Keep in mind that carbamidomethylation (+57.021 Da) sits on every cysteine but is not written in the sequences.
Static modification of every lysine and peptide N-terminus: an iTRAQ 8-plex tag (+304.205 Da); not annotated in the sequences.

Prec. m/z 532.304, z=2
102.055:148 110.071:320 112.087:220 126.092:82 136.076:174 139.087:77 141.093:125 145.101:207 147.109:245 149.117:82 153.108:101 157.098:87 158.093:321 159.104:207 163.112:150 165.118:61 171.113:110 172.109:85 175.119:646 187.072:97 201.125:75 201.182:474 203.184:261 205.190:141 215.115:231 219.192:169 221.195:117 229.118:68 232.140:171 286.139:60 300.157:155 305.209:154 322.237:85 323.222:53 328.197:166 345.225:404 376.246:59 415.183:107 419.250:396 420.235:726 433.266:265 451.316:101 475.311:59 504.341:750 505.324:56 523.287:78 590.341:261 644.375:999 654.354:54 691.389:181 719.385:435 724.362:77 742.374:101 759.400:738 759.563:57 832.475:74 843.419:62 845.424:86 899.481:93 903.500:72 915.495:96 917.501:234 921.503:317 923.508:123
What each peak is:
mz,ion
102.055,imm. E
112.087,imm. R-NH3
158.093,y1-NH3
175.119,y1
215.115,y2-NH3
232.140,y2
300.157,int LGE
328.197,y3-NH3
345.225,y3
420.235,b1
505.324,a2
590.341,b3
644.375,y6
691.389,a4
719.385,b4
832.475,b5
Peptide matches:
- DLGEIGR: 0.90
Modified residues: only the fixed ones
Formula: C38[13C]7H78N13[15N]O15
Share of listed intensity explained: 40%
Backbone bonds with an ion: 5 of 6
Precursor neutral mass: 1062.593 Da
Residues the ladder does not order: L2-G3

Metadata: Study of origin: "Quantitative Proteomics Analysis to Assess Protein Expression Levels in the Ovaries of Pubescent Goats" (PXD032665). The sample was sourced from Capra hircus. Sample details: strain: Anhui white goat; material: ovary; itraq mix: prepubertal and pubertal ovaries. Enzymatic digestion was performed using trypsin. Data acquired on Q Exactive HF.